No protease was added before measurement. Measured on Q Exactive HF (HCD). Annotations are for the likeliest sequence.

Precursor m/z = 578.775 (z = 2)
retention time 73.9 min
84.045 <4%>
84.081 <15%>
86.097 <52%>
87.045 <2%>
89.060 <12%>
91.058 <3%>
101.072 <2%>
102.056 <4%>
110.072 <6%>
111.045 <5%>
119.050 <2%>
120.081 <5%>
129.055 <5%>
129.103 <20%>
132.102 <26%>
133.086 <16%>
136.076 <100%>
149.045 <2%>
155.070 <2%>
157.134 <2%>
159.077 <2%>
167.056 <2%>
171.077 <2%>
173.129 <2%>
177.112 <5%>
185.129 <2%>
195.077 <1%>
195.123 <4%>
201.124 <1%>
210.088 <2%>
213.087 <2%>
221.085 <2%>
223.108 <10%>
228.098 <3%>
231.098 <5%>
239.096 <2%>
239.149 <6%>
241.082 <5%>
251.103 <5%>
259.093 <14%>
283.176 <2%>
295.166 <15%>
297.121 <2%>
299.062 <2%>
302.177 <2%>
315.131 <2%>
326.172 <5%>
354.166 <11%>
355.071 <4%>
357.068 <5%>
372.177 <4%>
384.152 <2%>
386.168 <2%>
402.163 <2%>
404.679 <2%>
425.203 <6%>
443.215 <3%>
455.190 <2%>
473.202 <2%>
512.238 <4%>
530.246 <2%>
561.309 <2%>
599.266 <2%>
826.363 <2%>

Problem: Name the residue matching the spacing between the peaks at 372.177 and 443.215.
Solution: With a residue mass of 71.037, alanine (A) matches the gap of 71.038.

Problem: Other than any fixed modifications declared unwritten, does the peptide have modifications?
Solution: No.

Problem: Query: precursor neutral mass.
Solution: 1155.535 Da, where the mass equals 2 times (m/z − 1.00728).

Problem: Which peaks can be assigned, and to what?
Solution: 132.102 y1, 295.166 y2, 259.093 b2, 372.177 b3, 443.215 b4, 530.246 b5, 241.082 b2-H2O, 354.166 b3-H2O, 425.203 b4-H2O, 512.238 b5-H2O, 599.266 b6-H2O, 102.056 a1, 231.098 a2, 157.134 int(IA-CO), 159.077 int(AS), 185.129 int(IA), 223.108 int(SY-CO), 251.103 int(SY), 84.045 imm. E-H2O, 86.097 imm. L/I, 136.076 imm. Y

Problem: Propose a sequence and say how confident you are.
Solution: EEIASSGTSYL (confident, 99%)

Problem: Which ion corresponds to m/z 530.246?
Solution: m/z 530.246, ion b5, the first 5 residues (EEIAS), charge 1+.

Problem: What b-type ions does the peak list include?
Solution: b2, b3, b4 and b5.

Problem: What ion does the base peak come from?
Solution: Identity of m/z 136.076: imm. Y - the immonium ion of tyrosine.

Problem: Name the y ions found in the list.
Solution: y1 and y2.